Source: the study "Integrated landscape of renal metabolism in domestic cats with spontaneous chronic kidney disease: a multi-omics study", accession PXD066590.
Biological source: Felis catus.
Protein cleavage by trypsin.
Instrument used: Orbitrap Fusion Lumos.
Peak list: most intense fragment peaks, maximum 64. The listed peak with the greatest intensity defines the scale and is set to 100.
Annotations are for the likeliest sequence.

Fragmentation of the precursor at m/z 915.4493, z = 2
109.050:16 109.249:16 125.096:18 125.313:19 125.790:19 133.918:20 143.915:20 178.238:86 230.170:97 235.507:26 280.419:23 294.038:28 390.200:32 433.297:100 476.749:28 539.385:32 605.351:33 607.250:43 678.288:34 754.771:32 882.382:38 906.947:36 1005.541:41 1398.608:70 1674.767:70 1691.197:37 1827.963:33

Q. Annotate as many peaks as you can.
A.
mz,ion
230.170,intact tag
390.200,b1
433.297,y2
605.351,y4
607.250,b3
678.288,b4
882.382,b6
906.947,p-NH3^2
1005.541,y8

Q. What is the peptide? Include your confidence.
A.
1) [TMT6plex]-C[Carbamidomethyl]GC[Carbamidomethyl]AFGTLEGDGK[TMT6plex], firm, 99%

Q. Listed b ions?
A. b1, b3, b4 and b6.

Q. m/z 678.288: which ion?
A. Identity of m/z 678.288: b4 - the first 4 residues (CGCA), charge 1+.